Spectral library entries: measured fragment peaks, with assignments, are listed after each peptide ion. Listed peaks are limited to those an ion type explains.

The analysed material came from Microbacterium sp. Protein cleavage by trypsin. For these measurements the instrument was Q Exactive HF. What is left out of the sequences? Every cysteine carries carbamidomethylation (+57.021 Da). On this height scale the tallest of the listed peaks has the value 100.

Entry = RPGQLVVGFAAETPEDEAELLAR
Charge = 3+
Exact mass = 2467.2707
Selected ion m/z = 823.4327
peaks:
171.113|4 = int. TP-CO; 173.092|3 = int. AE-CO
175.119|13 = y1; 177.102|3 = int. GF-CO
199.108|11 = int. TP; 201.087|10 = int. AE
205.097|3 = int. GF; 213.088|7 = int. ET-H2O
227.103|9 = int. PE; 231.097|3 = int. ET
246.156|10 = y2; 272.123|3 = int. AAE
276.135|7 = int. GFA; 283.139|3 = int. PGQ
302.137|6 = int. AET; 342.132|5 = int. PED
359.240|8 = y3; 471.173|3 = int. PEDE
472.325|10 = y4; 477.778|4 = b9^2
495.291|3 = int. PGQLV; 513.297|5 = b10^2
548.820|2 = b11^2; 552.326|4 = b5
571.787|7 = y10^2; 601.370|7 = y5
651.396|12 = b6; 672.406|14 = y6
722.466|3 = a7; 750.465|12 = b7
801.448|14 = y7; 807.485|22 = b8
916.472|22 = y8; 954.554|19 = b9
997.596|7 = a10; 1025.590|22 = b10
1045.519|14 = y9; 1068.637|6 = a11
1096.626|17 = b11; 1142.570|100 = y10
1197.677|4 = a12; 1225.667|17 = b12
1243.620|19 = y11; 1308.698|3 = b13-H2O
1326.717|15 = b13; 1354.639|6 = y12-H2O
1372.660|8 = y12; 1425.682|2 = y13-H2O
1443.698|6 = y13
How sure: firm

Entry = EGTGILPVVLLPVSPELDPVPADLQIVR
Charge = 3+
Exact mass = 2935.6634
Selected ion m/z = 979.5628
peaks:
227.103|21 = int. PE; 266.150|4 = int. PVS-H2O
274.187|3 = y2; 284.123|3 = int. PAD
284.159|12 = int. PVS; 296.197|11 = int. PVV
310.212|2 = int. LPV; 312.154|3 = int. DPV
314.135|7 = int. SPE; 327.130|4 = b4-H2O
340.188|8 = int. PEL; 387.272|3 = y3
409.280|17 = int. LPVV; 430.230|4 = a5
440.214|13 = b5-H2O; 455.214|34 = int. PELD
458.225|7 = b5; 510.257|5 = int. PVSPE
515.329|3 = y4; 522.365|16 = int. PVVLL
553.298|13 = b6-H2O; 571.308|8 = b6
623.340|6 = int. PVSPEL; 628.414|19 = y5
651.332|2 = int. PELDPV; 743.440|7 = y6
749.420|2 = b8-H2O; 767.430|5 = b8
814.478|5 = y7; 848.485|5 = b9-H2O
866.497|10 = b9; 911.531|85 = y8
961.567|6 = b10-H2O; 1010.594|6 = y9
1074.648|5 = b11-H2O; 1092.667|15 = b11
1107.652|100 = y10; 1222.679|23 = y11
1335.760|5 = y12; 1375.825|3 = b14
1561.863|11 = y14; 1648.881|3 = y15
1845.016|6 = y17
How sure: firm

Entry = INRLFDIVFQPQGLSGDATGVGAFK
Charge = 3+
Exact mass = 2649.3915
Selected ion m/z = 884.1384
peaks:
226.119|33 = int. QP; 244.093|12 = int. GDA
276.134|26 = int. FQ; 283.140|33 = int. PQG
294.182|8 = y2; 396.224|8 = int. PQGL
422.241|28 = y4; 578.327|9 = y6
750.417|13 = y8; 759.416|65 = b6
872.501|61 = b7; 922.466|34 = y10
971.568|75 = b8; 1009.501|67 = y11
1179.603|41 = y13; 1246.701|100 = b10
1404.720|58 = y15
How sure: firm

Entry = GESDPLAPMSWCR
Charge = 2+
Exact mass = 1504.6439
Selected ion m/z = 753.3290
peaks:
159.077|20 = a2; 175.120|17 = y1
183.150|23 = int. PL-CO; 187.071|31 = b2
211.144|17 = int. PL; 282.182|17 = int. PLA
670.303|7 = b7; 836.354|100 = y6
907.390|38 = y7; 1020.483|8 = y8
1117.525|29 = y9
How sure: firm

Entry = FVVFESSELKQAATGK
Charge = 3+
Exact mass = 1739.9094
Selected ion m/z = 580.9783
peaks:
120.081|100 = immonium F; 129.102|16 = y1-H2O
130.087|2 = y1-NH3; 147.113|4 = y1
186.124|2 = y2-H2O; 204.135|10 = y2
219.149|63 = a2; 247.145|29 = b2
249.122|2 = int. FE-CO; 277.119|3 = int. FE
305.183|8 = y3; 575.319|2 = y6
703.404|3 = y7; 1032.568|3 = y10
1119.596|7 = y11; 1248.647|4 = y12
How sure: firm